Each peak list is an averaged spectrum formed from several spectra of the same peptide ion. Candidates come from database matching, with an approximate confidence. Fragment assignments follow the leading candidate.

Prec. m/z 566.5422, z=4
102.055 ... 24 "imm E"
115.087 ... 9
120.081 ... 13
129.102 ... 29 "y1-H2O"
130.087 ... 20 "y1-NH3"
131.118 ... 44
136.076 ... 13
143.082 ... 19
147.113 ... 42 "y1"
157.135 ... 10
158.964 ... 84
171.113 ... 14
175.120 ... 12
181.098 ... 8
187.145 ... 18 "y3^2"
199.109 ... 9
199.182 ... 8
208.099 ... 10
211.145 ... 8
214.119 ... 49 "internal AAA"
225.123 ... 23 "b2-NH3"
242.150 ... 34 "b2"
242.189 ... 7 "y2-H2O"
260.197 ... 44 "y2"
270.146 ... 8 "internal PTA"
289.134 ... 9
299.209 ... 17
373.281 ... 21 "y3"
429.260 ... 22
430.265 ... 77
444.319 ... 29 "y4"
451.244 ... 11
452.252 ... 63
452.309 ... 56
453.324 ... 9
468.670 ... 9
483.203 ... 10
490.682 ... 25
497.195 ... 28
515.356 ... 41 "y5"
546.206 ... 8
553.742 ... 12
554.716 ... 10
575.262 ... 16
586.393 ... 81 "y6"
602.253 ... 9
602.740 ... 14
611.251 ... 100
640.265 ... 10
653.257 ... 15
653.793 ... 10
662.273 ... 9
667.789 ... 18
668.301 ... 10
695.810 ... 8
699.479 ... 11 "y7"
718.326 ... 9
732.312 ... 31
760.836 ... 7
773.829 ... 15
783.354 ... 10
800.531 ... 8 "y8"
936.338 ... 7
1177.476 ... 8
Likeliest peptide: IQPTAEGEELDLETLAAALLK with a potassium ion in place of a proton (+37.956 Da) (unlocalised)
Confidence: probable, 90%
Protein match: ATP-dependent RNA helicase DeaD (deaD, P0A9P6)

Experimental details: Species of origin: Escherichia coli. Fragmentation used: HCD.